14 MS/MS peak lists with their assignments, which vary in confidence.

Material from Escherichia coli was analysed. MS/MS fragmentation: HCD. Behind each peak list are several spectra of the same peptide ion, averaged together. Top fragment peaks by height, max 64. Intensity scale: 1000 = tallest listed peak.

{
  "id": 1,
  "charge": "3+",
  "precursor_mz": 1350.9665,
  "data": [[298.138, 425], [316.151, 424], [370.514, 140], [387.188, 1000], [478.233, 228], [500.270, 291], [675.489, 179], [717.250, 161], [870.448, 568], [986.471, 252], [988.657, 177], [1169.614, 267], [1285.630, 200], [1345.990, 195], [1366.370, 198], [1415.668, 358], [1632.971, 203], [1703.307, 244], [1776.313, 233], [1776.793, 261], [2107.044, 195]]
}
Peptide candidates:
- DSLAIFGNDYPTEDGTGVRDYIHVMDLADGHVVAMEK: 60%
- something else: 40%
Peak annotations: b3-H2O 298.138, b3 316.151, b4 387.188, y4 478.233, b5 500.270, y8 870.448, y11 1169.614, y13 1415.668, y32^2 1776.313, y32^2 M+1 1776.793

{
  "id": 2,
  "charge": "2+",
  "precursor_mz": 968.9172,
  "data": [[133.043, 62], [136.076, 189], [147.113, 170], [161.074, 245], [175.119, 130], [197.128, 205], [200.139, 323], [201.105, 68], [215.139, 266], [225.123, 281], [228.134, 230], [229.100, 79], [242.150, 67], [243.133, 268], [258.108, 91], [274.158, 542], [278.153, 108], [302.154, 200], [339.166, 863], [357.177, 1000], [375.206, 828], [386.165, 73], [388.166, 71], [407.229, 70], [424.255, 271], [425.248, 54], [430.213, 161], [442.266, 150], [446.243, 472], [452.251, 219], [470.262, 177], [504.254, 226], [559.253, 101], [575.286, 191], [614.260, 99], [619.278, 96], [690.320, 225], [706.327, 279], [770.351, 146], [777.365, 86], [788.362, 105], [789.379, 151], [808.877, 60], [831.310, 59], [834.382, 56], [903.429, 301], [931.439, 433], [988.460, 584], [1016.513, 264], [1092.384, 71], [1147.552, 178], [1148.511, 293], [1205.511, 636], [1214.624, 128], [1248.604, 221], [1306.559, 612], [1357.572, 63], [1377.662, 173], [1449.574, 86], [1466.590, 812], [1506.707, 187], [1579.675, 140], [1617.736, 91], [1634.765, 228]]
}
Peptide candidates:
- ELN[+0.9840]IC[+57.0215]TGC[+57.0215]GPGAMEAPMK: 99%
Formula: C78H129N21O28S4
Bonds covered: 15 of 17
Protein's organism: Escherichia coli
Peak annotations: immonium C(cam) 133.043, y1 147.113, int PM-CO 201.105, a2 215.139, b2-H2O 225.123, int PM 229.100, b2 243.133, y2 278.153, y3 375.206, y4 446.243, y5 575.286, y6 706.327, y7 777.365, y8 834.382, y9 931.439, y10 988.460, y12 1205.511, y13 1306.559, y14-NH3 1449.574, y14 1466.590, y15 1579.675

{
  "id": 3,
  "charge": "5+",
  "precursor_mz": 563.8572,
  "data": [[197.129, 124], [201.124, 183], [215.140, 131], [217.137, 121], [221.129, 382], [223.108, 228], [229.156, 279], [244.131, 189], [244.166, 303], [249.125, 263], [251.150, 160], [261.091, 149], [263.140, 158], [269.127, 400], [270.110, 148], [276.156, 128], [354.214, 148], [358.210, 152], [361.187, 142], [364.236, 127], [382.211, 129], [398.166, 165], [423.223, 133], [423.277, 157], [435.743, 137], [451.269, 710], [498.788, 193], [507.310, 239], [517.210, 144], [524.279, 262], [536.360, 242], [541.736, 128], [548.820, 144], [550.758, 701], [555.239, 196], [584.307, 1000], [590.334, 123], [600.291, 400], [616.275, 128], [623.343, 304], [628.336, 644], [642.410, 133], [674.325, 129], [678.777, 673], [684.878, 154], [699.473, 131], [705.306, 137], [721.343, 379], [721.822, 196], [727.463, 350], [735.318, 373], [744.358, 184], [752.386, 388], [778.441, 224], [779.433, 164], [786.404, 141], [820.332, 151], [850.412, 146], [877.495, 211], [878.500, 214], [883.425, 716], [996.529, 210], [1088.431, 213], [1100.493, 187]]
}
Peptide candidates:
- DSFFHADMHPGNIFVSYEHPENPK: 99%
Formula: C128H175N33O38S
Bonds covered: 13 of 23
Protein's organism: Escherichia coli
Peak annotations: y4^2 244.131, y2 244.166, int PGN 269.127, y3 358.210, y6^2 361.187, int PGNI 382.211, int SYEH 517.210, y9^2 550.758, y5 584.307, y10^2 600.291, b12^2 678.777, b6 705.306, b13^2 735.318, b7 820.332, y7 850.412, b9 1088.431, y9 1100.493

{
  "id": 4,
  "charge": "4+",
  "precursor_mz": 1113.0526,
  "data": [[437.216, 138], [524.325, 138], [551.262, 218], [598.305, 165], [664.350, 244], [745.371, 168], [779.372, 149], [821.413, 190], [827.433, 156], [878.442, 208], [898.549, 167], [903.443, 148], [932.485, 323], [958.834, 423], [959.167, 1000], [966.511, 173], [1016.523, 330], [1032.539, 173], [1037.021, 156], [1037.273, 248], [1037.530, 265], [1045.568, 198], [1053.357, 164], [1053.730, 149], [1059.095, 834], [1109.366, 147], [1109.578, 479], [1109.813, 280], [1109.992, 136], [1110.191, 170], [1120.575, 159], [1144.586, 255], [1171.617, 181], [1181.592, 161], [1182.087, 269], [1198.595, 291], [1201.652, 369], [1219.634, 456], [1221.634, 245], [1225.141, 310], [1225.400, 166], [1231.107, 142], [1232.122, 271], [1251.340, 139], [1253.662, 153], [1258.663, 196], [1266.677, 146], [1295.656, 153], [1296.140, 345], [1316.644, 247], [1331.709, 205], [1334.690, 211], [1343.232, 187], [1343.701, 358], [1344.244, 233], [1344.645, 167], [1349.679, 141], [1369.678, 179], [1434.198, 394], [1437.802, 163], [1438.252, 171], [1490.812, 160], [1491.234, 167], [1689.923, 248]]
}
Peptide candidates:
- DVFVHFSAIQGN[+0.9840]GFKTLAEGQN[+0.9840]VEFEIQDGQKGPAAVN[+0.9840]VTAI: 90%
Formula: C199H302N50O66
Bonds covered: 13 of 41
Protein's organism: Escherichia coli
Peak annotations: b5 598.305, b6 745.371, b23^3 821.413, b8 903.443, b9 1016.523, b10 1144.586, b22^2 1182.087, b33^3 1198.595, b24^2 1296.140, b12 1316.644, b38^3 1349.679, b25^2 1369.678, b26^2 1434.198

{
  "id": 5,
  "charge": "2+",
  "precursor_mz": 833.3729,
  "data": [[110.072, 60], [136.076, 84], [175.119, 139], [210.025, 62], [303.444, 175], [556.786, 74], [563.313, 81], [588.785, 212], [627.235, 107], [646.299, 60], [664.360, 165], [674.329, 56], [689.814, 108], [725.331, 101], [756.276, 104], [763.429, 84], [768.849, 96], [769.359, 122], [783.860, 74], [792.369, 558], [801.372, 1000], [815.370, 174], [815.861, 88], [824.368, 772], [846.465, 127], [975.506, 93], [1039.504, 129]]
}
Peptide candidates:
- ESASDHEM[+15.9949]VTSTSLR: 99%
Formula: C65H108N20O29S
Bonds covered: 11 of 14
Peak annotations: immonium H 110.072, y1 175.119, y10-CH4SO^2 556.786, y5 563.313, y10^2 588.785, b6 627.235, y11^2 646.299, y6 664.360, y12^2 689.814, y13^2 725.331, b7 756.276, y7 763.429, y14^2 768.849, y14^2 M+1 769.359, precursor-CH4SO^2 801.372, precursor-H2O^2 824.368, y8-CH4SO 846.465, y9-CH4SO 975.506, y9 1039.504

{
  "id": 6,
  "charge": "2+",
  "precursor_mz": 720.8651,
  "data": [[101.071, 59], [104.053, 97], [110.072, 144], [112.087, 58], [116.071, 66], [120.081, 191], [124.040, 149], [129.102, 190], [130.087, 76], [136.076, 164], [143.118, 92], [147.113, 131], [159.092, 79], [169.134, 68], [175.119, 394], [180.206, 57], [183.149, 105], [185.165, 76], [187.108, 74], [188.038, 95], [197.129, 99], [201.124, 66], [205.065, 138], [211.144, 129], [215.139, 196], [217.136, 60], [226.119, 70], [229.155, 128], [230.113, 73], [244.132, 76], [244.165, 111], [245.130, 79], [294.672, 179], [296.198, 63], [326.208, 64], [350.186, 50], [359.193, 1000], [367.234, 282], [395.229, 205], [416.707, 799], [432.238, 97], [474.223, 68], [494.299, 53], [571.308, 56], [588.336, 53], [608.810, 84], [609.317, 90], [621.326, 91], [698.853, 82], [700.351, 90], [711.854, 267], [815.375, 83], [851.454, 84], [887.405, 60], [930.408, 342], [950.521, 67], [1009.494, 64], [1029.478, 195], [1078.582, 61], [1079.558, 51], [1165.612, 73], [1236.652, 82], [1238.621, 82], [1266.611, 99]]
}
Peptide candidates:
- E[-18.0106]LGLVDDERWAR: 99%
Formula: C63H97N19O20
Bonds covered: 7 of 11
Protein's organism: Escherichia coli
Peak annotations: immonium R-NH3 112.087, immonium W 159.092, y1 175.119, a2 197.129, a4 367.234, b4 395.229, y6^2 416.707, y3 432.238, y7^2 474.223, b5 494.299, y4-NH3 571.308, y4 588.336, y10^2 608.810, b6 609.317, y5-NH3 700.351, precursor-H2O^2 711.854, y6-NH3 815.375, y7-NH3 930.408, b9 1009.494, y8-NH3 1029.478, a11 1238.621, b11 1266.611

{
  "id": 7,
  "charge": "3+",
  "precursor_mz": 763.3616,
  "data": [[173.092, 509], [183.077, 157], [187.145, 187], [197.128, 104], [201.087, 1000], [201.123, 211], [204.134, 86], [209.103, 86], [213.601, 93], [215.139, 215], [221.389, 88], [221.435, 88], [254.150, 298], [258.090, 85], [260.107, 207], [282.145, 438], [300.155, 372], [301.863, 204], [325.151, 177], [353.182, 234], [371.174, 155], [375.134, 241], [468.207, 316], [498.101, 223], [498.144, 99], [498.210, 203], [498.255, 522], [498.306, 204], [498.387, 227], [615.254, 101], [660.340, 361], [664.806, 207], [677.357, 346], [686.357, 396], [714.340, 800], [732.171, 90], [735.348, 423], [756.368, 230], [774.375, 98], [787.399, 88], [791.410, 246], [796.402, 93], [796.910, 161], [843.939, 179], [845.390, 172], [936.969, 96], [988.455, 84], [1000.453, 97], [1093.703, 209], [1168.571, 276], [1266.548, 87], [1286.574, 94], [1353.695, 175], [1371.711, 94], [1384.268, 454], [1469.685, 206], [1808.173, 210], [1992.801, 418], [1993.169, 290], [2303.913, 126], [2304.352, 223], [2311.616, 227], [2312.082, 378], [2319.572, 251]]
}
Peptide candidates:
- EAVADIGYPC[+57.0215]IVKPVMS[+79.9663]SSGK: 65%
- EAVADIGYPC[+57.0215]IVKPVMSS[+79.9663]SGK: 15%
- EAVADIGYPC[+57.0215]IVKPVMSSS[+79.9663]GK: 10%
Protein's organism: Escherichia coli
Peak annotations (top candidate): a2 173.092, b2-H2O 183.077, b2 201.087, y2 204.134, b3-H2O 282.145, b3 300.155, b4-H2O 353.182, int PC[+57.0215]I 371.174, b5-H2O 468.207, y13-H3PO4^2 686.357, y13^2 735.348, y8-H3PO4 774.375, y15-H3PO4^2 796.402, y15-H3PO4^2 M+1 796.910, y15^2 845.390, y9 1000.453, y13-H3PO4 1371.711, y13 1469.685

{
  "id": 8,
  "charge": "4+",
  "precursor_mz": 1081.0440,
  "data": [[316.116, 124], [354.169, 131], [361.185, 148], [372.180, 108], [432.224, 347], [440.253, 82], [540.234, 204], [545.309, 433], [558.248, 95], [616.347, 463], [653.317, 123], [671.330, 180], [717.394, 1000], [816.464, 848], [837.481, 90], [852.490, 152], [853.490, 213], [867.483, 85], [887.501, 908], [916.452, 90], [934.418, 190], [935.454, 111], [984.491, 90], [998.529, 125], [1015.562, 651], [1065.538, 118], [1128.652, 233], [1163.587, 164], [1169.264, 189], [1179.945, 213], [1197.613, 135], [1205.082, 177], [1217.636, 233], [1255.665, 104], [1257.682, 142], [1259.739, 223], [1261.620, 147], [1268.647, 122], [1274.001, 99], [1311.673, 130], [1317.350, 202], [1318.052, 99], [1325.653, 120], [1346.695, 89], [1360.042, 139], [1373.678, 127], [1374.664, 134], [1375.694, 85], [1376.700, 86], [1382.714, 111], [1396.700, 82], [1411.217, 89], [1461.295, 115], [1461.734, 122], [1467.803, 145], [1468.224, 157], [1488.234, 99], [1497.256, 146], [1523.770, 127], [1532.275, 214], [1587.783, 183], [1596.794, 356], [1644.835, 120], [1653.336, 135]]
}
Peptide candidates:
- EIEEGLINN[+0.9840]QILDVRERQEQQEQEAAELQAVTAIAEGR: 45%
- EIEEGLIN[+0.9840]NQILDVRERQEQQEQEAAELQAVTAIAEGR: 45%
Protein's organism: Escherichia coli
Peak annotations (top candidate): int EEG 316.116, b3-H2O 354.169, y3 361.185, b3 372.180, y4 432.224, b5-H2O 540.234, y5 545.309, b5 558.248, y6 616.347, b6-H2O 653.317, b6 671.330, y7 717.394, y8 816.464, y9 887.501, y10-NH3 998.529, y10 1015.562, y11 1128.652, b30^3 1169.264, y31^3 1179.945, y32^3 1217.636, y12 1257.682, b21^2 1268.647, y35^3 1317.350, y14-NH3 1382.714, y25-H2O^2 1411.217, b24^2 1461.734, b25-H2O^2 1488.234, b25^2 1497.256, b26-H2O^2 1523.770, b28-H2O^2 1644.835

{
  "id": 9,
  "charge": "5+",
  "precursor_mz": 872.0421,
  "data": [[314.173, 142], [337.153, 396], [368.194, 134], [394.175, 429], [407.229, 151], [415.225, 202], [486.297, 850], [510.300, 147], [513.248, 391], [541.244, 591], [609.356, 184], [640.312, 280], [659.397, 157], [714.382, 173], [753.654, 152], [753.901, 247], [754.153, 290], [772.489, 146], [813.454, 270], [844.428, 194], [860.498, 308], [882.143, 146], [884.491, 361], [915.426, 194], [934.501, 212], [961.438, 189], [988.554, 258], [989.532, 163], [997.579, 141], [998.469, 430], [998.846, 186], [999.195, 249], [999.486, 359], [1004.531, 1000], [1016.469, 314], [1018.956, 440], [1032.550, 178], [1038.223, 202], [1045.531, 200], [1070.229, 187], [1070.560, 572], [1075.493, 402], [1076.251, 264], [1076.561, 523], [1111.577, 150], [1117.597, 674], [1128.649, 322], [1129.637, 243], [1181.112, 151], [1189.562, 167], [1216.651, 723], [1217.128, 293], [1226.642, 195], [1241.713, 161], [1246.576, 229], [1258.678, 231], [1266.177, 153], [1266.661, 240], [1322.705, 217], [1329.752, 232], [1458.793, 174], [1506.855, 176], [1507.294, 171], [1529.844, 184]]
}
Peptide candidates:
- EPQGFVADATINTPN[+0.9840]GVLVASGKHEDMYTAINELINKLER: 75%
- EPQGFVADATIN[+0.9840]TPNGVLVASGKHEDMYTAINELINKLER: 15%
Protein's organism: Escherichia coli
Peak annotations (top candidate): b3-H2O 337.153, b4-H2O 394.175, b5-H2O 541.244, b6-H2O 640.312, y5 659.397, y6 772.489, y22^3 844.428, y23^3 882.143, b9 915.426, y8-NH3 997.579, b10-H2O 998.469, b10-NH3 999.486, b10 1016.469, y29^3 1076.561, b11-H2O 1111.577, y9 1128.649, y9 M+1 1129.637, y20^2 1181.112, y21^2 1216.651, y10 1241.713, b25-H2O^2 1258.678, y22^2 1266.177, y35^3 1266.661, y23^2 1322.705

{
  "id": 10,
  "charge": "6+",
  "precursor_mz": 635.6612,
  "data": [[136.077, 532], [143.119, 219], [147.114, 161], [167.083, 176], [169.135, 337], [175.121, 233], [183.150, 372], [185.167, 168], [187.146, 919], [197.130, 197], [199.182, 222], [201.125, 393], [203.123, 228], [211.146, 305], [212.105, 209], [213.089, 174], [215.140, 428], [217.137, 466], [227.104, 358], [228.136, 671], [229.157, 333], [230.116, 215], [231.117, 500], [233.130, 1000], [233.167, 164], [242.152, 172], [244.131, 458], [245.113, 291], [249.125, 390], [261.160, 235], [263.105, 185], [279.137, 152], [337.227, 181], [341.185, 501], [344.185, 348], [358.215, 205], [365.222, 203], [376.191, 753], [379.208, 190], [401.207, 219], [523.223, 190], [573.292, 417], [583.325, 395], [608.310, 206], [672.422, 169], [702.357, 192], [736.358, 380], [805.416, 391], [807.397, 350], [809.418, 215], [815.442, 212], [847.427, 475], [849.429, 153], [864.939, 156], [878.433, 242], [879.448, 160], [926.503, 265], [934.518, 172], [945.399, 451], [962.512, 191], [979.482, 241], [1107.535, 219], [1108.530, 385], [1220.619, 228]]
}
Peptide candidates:
- E[-18.0106]FFDLRPYGLIQM[+15.9949]LDLLHPIYKETAAYGHFGR: 90%
Formula: C180H262N44O46S
Bonds covered: 11 of 31
Protein's organism: Escherichia coli
Peak annotations: immonium Y 136.077, y1 175.121, a2 231.117, int TAA 244.131, int FDL 376.191, y3 379.208, y5 573.292, y6 736.358, y14^2 805.416, y7 807.397, y15-H2O^2 864.939, y8 878.433, y8 M+1 879.448, y9 979.482, b9 1107.535, y10 1108.530, b10 1220.619

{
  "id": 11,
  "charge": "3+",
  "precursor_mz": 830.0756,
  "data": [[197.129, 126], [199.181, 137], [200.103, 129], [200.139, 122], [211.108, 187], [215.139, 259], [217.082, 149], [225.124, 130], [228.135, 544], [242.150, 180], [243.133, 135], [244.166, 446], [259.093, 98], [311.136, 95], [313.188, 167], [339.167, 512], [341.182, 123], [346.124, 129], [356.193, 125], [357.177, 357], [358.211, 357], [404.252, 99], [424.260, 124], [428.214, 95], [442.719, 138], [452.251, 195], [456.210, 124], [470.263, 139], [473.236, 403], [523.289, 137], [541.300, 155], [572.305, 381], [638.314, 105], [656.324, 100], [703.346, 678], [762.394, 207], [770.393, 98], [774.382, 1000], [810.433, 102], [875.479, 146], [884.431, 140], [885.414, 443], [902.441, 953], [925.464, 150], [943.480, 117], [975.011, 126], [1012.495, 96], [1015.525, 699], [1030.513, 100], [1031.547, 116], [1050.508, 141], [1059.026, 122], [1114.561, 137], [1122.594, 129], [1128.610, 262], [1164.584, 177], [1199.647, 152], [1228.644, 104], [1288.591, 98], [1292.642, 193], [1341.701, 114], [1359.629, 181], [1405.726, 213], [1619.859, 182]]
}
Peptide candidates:
- ELNLADSSLSEEALIQ[+0.9840]AMVDNPK: 98%
Formula: C105H174N26O41S
Bonds covered: 15 of 22
Protein's organism: Escherichia coli
Peak annotations: int LN-CO 200.139, a2 215.139, int SE 217.082, b2-H2O 225.124, int LN 228.135, b2 243.133, y2 244.166, int EE 259.093, b3-H2O 339.167, y3-NH3 341.182, int SEE 346.124, b3 357.177, y3 358.211, b4-H2O 452.251, y4-NH3 456.210, b4 470.263, y4 473.236, b5-H2O 523.289, b5 541.300, y5 572.305, b6-H2O 638.314, b6 656.324, y6 703.346, y7 774.382, y8-H2O 885.414, b9-H2O 925.464, b9 943.480, b10-H2O 1012.495, b10 1030.513, b12 1288.591, b13 1359.629

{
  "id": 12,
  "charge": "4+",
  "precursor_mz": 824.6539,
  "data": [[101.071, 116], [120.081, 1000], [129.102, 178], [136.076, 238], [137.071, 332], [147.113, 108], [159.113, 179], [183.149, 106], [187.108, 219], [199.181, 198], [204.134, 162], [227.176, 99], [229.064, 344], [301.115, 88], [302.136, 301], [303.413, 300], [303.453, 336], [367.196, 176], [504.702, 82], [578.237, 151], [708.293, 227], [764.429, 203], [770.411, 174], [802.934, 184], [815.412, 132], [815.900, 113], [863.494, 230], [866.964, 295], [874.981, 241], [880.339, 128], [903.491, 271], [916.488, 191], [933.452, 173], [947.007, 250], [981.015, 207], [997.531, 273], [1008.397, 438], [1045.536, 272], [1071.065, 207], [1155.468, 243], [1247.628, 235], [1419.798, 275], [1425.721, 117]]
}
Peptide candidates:
- DRGDTYN[+0.9840]GQFFTSGPLIDGVLGM[+15.9949]KAYGSLAK: 90%
Formula: C146H223N37O48S
Bonds covered: 9 of 30
Protein's organism: Escherichia coli
Peak annotations: immonium Q 101.071, immonium F 120.081, y1-H2O 129.102, immonium Y 136.076, y1 147.113, int LI-CO 199.181, int LI 227.176, int N[+0.9840]GQ 301.115, b9^2 504.702, b10^2 578.237, b6 708.293, y17^2 874.981, b8 880.339, y18^2 903.491, y19^2 947.007, y20^2 997.531, b9 1008.397, y21^2 1071.065, b10 1155.468

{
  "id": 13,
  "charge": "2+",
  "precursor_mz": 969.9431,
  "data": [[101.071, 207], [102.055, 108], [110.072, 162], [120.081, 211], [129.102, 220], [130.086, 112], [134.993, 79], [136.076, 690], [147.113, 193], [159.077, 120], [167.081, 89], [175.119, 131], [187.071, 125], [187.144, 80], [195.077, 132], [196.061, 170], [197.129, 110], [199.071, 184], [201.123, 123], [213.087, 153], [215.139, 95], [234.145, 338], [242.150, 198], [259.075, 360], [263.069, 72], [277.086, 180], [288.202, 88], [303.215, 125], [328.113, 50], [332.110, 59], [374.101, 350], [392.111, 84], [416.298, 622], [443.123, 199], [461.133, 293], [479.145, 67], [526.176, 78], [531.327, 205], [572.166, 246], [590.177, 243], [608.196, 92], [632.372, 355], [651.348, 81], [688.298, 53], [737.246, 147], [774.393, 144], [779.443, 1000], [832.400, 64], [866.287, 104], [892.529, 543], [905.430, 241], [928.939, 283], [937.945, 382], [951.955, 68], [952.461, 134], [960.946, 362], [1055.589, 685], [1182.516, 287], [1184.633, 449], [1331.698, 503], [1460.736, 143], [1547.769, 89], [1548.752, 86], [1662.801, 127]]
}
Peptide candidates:
- EM[+15.9949]DSEFEYLFTDLRK: 99%
Formula: C86H127N19O30S
Bonds covered: 14 of 14
Protein's organism: Escherichia coli
Peak annotations: a1 102.055, immonium F 120.081, y1-H2O 129.102, y1-NH3 130.086, immonium Y 136.076, y1 147.113, b2-CH4SO 213.087, b2-H2O 259.075, int M[+15.9949]D 263.069, b2 277.086, y2 303.215, b3-CH4SO 328.113, int DSE 332.110, b3-H2O 374.101, b3 392.111, y3 416.298, b4-H2O 461.133, b4 479.145, y4 531.327, b5-H2O 590.177, y5 632.372, b6-H2O 737.246, y12^2 774.393, y6 779.443, b7-H2O 866.287, y7 892.529, y14^2 905.430, precursor-CH4SO^2 937.945, precursor-H2O^2 960.946, y8 1055.589, y9 1184.633, y10 1331.698, y11 1460.736, y12 1547.769, y12 M+1 1548.752, y13 1662.801

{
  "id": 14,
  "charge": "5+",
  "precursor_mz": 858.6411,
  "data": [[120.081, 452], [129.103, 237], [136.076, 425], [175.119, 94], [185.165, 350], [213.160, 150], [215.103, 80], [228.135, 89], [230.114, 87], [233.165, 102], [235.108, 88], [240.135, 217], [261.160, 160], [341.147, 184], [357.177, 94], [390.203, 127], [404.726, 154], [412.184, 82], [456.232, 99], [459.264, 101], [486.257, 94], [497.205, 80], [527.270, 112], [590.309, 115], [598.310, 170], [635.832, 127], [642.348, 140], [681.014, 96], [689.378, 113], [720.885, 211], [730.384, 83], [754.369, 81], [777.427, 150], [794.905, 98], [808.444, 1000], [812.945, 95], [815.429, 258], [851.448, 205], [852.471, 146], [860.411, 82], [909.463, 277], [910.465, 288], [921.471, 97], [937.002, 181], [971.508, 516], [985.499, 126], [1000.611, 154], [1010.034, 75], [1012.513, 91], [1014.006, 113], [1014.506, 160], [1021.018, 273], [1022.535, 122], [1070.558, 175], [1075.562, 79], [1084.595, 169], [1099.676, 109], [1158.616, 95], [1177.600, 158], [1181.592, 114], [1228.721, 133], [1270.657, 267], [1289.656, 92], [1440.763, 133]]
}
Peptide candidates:
- EKPTFLVAN[+0.9840]KTDGLDPDQAVVDFYALGLGEIYPIAASHGR: 75%
- EKPTFLVANKTDGLDPDQ[+0.9840]AVVDFYALGLGEIYPIAASHGR: 10%
Peak annotations (top candidate): immonium F 120.081, immonium Y 136.076, y1 175.119, int LV-CO 185.165, int LV 213.160, int VD 215.103, int GLG 228.135, int AAS 230.114, int FL-CO 233.165, int YA 235.108, b2-H2O 240.135, int FL 261.160, int PDQ 341.147, int GLGE 357.177, y8^2 404.726, int PDQA 412.184, int PTFL 459.264, y9^2 486.257, int DFYA 497.205, y5 527.270, y6 598.310, y12^2 635.832, y14^2 720.885, y15^2 777.427, y8 808.444, y16^2 812.945, y9 971.508, b19-H2O^2 1012.513, y10 1084.595, y12 1270.657, y14 1440.763